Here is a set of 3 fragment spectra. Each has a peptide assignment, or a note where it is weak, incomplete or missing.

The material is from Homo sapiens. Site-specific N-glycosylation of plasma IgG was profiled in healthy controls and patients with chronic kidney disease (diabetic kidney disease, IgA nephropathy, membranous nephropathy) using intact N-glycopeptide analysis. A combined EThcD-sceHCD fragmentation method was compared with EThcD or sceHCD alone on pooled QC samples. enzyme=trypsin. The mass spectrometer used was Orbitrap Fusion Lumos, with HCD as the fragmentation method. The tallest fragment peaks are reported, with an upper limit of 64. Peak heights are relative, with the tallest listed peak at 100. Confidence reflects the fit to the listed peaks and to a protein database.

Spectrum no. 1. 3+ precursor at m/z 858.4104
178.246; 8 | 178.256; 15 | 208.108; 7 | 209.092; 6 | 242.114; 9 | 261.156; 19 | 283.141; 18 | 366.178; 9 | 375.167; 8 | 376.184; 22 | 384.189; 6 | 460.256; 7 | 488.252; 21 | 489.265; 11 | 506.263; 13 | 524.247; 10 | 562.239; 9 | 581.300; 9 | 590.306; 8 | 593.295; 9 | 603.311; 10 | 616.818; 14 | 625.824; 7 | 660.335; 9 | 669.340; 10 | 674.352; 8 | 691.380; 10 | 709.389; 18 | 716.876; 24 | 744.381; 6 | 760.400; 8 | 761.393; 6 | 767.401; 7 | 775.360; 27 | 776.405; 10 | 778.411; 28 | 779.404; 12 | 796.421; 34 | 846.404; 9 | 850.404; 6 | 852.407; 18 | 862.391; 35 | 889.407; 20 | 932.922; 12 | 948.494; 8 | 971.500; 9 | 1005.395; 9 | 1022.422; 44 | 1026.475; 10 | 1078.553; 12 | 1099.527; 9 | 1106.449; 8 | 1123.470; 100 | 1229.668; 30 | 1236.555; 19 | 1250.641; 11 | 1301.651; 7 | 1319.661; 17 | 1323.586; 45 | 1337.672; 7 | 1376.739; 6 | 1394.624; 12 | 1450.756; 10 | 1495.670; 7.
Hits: unknown

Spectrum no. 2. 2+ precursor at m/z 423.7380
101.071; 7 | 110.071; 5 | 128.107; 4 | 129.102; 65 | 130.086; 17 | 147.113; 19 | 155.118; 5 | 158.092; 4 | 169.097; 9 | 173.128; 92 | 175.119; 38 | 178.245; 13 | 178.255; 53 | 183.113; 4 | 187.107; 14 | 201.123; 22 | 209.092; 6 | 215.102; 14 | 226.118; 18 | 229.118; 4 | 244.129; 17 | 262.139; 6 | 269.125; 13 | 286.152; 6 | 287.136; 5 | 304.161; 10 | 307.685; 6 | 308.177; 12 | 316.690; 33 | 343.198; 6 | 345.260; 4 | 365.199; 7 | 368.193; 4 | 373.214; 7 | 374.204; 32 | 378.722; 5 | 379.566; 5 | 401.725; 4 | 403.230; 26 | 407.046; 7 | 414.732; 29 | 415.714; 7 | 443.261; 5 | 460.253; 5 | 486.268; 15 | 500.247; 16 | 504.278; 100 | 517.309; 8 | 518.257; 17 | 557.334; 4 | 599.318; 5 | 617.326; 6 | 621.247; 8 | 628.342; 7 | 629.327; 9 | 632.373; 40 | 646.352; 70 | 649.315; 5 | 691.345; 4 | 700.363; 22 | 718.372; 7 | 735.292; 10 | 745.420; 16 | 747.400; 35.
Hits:
1. VDKTVER - probable
Theoretical neutral mass: 845.4607 Da | Cleavages seen: 6 of 6 | Order not fixed by the main ion series: none
Fragment matches: 158.092 (y1-NH3) | 173.128 (int. TV-CO) | 175.119 (y1) | 183.113 (int. TV-H2O) | 187.107 (a2) | 201.123 (int. TV) | 215.102 (b2) | 229.118 (int. VE) | 244.129 (y4-NH3 2+) | 286.152 (y2-H2O) | 287.136 (y2-NH3) | 304.161 (y2) | 307.685 (y5-H2O 2+) | 308.177 (y5-NH3 2+) | 316.690 (y5 2+) | 343.198 (b3) | 365.199 (y6-H2O 2+) | 374.204 (y6 2+) | 403.230 (y3) | 414.732 (p-H2O 2+) | 486.268 (y4-H2O) | 504.278 (y4) | 632.373 (y5) | 747.400 (y6)

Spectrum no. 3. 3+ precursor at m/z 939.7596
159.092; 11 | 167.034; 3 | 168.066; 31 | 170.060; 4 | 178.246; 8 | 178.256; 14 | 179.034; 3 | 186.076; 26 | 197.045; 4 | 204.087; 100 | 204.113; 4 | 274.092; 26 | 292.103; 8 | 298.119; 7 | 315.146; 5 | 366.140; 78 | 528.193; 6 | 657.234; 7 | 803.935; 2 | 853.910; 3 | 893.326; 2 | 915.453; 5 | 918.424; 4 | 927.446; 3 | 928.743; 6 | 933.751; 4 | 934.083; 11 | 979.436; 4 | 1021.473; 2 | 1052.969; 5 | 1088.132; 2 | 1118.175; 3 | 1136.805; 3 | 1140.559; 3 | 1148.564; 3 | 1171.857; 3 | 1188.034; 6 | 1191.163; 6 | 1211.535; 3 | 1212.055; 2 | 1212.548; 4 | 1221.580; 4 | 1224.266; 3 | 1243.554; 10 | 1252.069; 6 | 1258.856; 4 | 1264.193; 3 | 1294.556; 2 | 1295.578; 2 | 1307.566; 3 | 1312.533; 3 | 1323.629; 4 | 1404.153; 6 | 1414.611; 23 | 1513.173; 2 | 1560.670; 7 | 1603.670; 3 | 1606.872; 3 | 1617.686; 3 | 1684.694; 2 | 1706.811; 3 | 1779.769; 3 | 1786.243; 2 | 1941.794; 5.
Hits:
1. WQQGNVFSC[+57.0215]SVM[+15.9949]HEALHNHYTQK - outside chance
Fragment matches: 159.092 (Imm-W) | 298.119 (b2-NH3) | 315.146 (b2) | 918.424 (p-CH4SO 3+) | 927.446 (y7) | 933.751 (p-H2O 3+) | 934.083 (p-NH3 3+) | 979.436 (y16 2+) | 1052.969 (y17 2+) | 1188.034 (y20 2+) | 1243.554 (y21-NH3 2+) | 1252.069 (y21 2+)